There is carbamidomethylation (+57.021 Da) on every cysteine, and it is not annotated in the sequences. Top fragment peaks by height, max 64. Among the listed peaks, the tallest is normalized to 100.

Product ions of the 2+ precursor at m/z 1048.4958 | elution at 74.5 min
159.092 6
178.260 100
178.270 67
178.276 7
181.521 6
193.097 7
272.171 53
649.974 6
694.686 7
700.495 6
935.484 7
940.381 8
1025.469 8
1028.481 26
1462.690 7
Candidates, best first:
- GYIWNYGTLPQTWEDPR [0.60]
Measured neutral mass: 2094.977 Da
Assignments:
272.17: y2
1028.48: y8
1462.69: y12
193.10: a2
159.09: imm W

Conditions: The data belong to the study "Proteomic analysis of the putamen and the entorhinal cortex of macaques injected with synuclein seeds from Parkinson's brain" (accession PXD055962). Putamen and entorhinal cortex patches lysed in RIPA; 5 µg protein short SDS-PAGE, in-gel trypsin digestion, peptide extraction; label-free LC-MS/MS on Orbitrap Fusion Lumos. Sample details: organism: Papio (baboon). Protease for the digest: trypsin. Fragmentation was carried out by HCD, with Orbitrap Fusion Lumos as the instrument.